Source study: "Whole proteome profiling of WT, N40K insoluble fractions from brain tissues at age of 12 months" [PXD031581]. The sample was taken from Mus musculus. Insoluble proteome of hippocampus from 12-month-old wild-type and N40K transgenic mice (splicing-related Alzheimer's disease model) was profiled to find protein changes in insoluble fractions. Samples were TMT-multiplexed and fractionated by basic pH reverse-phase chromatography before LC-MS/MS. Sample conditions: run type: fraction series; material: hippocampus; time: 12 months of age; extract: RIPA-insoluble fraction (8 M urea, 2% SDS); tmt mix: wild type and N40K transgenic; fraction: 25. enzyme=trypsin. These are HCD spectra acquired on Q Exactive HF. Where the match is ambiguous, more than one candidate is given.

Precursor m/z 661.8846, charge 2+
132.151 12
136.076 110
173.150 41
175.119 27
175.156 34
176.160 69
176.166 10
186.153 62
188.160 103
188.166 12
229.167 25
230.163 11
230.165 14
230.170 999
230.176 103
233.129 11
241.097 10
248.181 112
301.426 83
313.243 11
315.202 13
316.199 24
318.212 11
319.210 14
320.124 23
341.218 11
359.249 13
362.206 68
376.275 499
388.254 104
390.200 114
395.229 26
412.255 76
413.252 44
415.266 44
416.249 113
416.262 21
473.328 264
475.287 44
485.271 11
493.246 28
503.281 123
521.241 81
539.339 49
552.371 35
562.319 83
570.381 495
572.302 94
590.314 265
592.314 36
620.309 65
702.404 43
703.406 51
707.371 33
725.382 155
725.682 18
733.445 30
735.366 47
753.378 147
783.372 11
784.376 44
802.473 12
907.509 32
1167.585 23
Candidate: (tmt)-WSSYPPK(tmt) (confidence 90%)
Molecular formula: C58[13C]8H97N11[15N]2O15 | Monoisotopic mass: 1321.7436 Da | Error: +8.3 ppm | Matched intensity: 68% | Cleavages seen: 6 of 6 | Observed mass: 1321.755 Da
Assignments: 136.08 -> imm(Y), 230.17 -> tag ion, 359.25 -> y1-NH3, 376.28 -> y1, 388.25 -> a1, 416.25 -> b1, 473.33 -> y2, 475.29 -> a2, 485.27 -> b2-H2O, 503.28 -> b2, 552.37 -> y3-H2O, 562.32 -> a3, 570.38 -> y3, 572.30 -> b3-H2O, 590.31 -> b3, 725.38 -> a4, 733.45 -> y4, 735.37 -> b4-H2O, 753.38 -> b4, 802.47 -> y5-H2O, 907.51 -> y6